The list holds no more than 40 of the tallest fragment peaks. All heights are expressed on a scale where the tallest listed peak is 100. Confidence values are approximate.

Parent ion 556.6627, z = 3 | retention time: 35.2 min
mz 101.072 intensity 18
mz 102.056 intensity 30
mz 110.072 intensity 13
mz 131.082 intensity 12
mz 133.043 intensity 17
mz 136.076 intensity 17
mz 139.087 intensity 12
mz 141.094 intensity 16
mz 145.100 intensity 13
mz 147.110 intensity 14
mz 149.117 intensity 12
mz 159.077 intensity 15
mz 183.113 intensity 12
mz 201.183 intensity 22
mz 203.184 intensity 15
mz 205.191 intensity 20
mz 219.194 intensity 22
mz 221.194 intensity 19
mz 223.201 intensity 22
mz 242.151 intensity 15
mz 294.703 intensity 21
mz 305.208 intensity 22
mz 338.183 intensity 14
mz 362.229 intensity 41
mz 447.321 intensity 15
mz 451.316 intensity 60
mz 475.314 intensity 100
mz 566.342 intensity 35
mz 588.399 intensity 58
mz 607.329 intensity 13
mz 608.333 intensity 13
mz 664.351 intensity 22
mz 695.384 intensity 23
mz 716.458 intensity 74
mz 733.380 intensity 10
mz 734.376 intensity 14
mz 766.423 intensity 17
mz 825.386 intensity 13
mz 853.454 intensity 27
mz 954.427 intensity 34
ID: [iTRAQ8plex]-GILQVSAEDK[iTRAQ8plex] - very high
Chemical formula: C59[13C]14H126N18[15N]2O23
Theoretical neutral mass: 1666.9715 Da
Precursor mass error: -3.1 ppm
Share of listed intensity explained: 56%
Backbone bonds with an ion: 9 of 9
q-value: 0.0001
Neutral mass: 1666.966 Da
Specificity: one end was not made by the enzyme
Order not shown by the fragments: none
Peak identities:
| m/z | ion |
|---|---|
| 451.32 | y1 |
| 566.34 | y2 |
| 695.38 | y3 |
| 766.42 | y4 |
| 853.45 | y5 |
| 362.23 | b1 |
| 475.31 | b2 |
| 588.40 | b3 |
| 716.46 | b4 |
| 447.32 | a2 |
| 131.08 | internal SA-CO |
| 159.08 | internal SA |
| 242.15 | internal LQ |
| 101.07 | immonium Q |
| 102.06 | immonium E |

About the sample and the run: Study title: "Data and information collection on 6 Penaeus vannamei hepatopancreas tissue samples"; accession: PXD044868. The sample material stems from Penaeus vannamei. The protease here was trypsin. Spectrometer: Q Exactive HF.